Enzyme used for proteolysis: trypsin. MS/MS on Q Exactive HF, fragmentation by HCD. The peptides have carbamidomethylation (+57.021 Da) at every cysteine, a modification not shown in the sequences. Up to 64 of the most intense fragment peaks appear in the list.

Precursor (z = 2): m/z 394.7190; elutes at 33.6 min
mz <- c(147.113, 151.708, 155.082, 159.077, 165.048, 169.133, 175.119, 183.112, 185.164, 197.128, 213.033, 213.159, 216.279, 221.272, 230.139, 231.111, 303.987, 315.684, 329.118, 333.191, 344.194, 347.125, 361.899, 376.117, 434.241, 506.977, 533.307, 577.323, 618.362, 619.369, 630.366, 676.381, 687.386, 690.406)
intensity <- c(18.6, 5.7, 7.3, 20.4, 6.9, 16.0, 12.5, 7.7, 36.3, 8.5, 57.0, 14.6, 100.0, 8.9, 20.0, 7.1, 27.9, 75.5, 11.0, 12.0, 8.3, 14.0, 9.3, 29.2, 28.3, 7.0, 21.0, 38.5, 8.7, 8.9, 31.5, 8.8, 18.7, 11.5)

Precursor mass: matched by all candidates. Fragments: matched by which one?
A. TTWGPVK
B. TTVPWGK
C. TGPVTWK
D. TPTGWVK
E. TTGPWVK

C fits best. Totals of matched b and y ions: 3 for A, 3 for B, 9 for C, 3 for D and 3 for E.

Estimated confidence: very high
Matched peaks:
147.11  y1
159.08  b2
315.68  y5²⁺
333.19  y2
344.19  y6²⁺
434.24  y3
533.31  y4
630.37  y5
687.39  y6